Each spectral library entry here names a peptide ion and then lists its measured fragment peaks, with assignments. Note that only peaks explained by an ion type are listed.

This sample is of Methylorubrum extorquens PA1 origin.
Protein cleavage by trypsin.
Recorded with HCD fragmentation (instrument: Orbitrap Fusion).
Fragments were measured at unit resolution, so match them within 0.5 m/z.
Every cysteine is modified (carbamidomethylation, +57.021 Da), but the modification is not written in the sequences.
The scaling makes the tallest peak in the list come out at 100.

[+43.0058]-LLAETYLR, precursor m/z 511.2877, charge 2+
-----
* 865.5, 17% "y7+"
* 752.5, 83% "y6+"
* 682.5, 29% "y5+ 13C"
* 681.5, 77% "y5+"
* 553.3, 39% "b5-H2O+"
* 552.3, 31% "y4+"
* 451.4, 35% "y3+"
* 341.2, 25% "b3+"
* 270.1, 27% "b2+"
* 175.2, 27% "y1+"
* 157.1, 100% "b1+"
* 136.3, 61% "imm Y"
* 129.2, 74% "a1+"
-----
Match confidence: probable